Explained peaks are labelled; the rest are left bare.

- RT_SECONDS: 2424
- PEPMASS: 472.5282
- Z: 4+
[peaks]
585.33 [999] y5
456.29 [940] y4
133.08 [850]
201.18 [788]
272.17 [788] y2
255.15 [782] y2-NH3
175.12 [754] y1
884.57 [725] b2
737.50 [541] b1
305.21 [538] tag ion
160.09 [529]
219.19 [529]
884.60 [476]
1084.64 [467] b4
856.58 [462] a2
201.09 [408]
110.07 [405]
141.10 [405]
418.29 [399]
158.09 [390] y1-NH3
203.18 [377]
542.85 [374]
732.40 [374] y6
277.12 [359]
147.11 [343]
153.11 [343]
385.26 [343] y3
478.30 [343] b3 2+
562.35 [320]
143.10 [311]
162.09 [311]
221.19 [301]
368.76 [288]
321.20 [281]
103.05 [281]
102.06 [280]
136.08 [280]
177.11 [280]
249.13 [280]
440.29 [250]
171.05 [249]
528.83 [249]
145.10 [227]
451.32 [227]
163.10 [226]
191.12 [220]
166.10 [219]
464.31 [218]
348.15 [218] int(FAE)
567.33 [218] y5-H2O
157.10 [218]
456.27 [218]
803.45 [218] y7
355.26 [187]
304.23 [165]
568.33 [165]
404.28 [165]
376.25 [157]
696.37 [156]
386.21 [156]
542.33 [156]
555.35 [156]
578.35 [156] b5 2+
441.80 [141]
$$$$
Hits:
1. (itraq8)-K(itraq8)FAEAFEAIPR (confidence 0.99)
Mods: an iTRAQ 8-plex tag on the N-terminus and an iTRAQ 8-plex tag on K1
Molecular formula: C74[13C]14H139N21[15N]2O22
Precursor mass error: -2.0 ppm
Intensity explained: 40%
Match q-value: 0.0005
Observed mass: 1886.084 Da
Order not shown by the fragments: none

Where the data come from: The sample was sourced from Mus musculus. Cell pellets after 24 h inhibitor or DMSO treatment; tryptic digestion, iTRAQ 8-plex labelling, peptide fractionation, LC-MS/MS on TripleTOF 5600, quantification with ProteinPilot. Experimental condition: material: cultured fibroblast cells; time: 24 h treatment; medium: DMEM with 10% fetal bovine serum; mixed in run: normal NIH-3T3 and Ras-transformed NIH-3T3 cells treated with vehicle (DMSO), geldanamycin, PU-H71 or pochoxime A. The digest was prepared with trypsin. Spectrometer: TripleTOF 5600.